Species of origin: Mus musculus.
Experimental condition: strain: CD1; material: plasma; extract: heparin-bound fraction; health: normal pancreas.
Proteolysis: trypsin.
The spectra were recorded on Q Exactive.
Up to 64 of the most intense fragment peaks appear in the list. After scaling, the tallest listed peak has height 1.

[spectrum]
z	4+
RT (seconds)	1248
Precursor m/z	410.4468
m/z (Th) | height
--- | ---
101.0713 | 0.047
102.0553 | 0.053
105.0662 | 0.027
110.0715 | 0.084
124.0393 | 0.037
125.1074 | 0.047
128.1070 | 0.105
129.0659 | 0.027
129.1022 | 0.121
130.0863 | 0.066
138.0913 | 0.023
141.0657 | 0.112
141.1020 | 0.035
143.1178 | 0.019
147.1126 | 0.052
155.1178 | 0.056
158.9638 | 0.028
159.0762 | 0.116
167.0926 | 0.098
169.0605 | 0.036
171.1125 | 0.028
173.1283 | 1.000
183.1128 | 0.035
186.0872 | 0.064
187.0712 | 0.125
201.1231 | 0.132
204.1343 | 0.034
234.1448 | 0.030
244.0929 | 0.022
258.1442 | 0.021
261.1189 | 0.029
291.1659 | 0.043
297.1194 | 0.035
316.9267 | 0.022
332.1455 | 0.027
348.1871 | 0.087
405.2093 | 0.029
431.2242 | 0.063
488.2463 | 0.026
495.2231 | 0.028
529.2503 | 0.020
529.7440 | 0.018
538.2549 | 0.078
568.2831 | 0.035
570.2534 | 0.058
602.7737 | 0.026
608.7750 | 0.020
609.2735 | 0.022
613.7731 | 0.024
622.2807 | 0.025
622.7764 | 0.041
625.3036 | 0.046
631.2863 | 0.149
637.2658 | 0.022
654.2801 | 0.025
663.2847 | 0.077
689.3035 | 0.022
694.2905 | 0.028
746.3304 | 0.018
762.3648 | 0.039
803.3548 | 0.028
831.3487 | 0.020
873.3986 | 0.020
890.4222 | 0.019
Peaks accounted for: y1 +K (147.1126), y2 +S (234.1448), y3 +G (291.1659), y4 +G (348.1871), y5 +M(ox) (495.2231), y6 +H(cam) (689.3035), y10(2+) (570.2534), y12(2+) +GE (663.2847), y12(4+) (332.1455), b2 +LS (201.1231), y1-H2O (129.1022), y1-NH3 (130.0863), y5-CH4SO (431.2242), y6-CH4SO (625.3036), y7-CH4SO (762.3648), y8-CH4SO (890.4222), y10-CH4SO(2+) (538.2549), y12-CH4SO(2+) (631.2863), y12-H2O(2+) (654.2801), b2-H2O (183.1128), a2 (173.1283), int(IG-CO) (143.1178), int(GE-CO) (159.0762), int(GE-H2O) (169.0605), int(IG) (171.1125), int(GQ) (186.0872), int(GE) (187.0712), int(GEG) (244.0929), int(SIG) (258.1442), imm. Q (101.0713), imm. E (102.0553), imm. H (110.0715)
Suggested sequence: LSIGEGQQHH(cam)M(ox)GGSK
Conf.: likely
Not ruled out: LSIGEGQQH(cam)HM(ox)GGSK, long shot
Positional isomers that this scan does not fully resolve.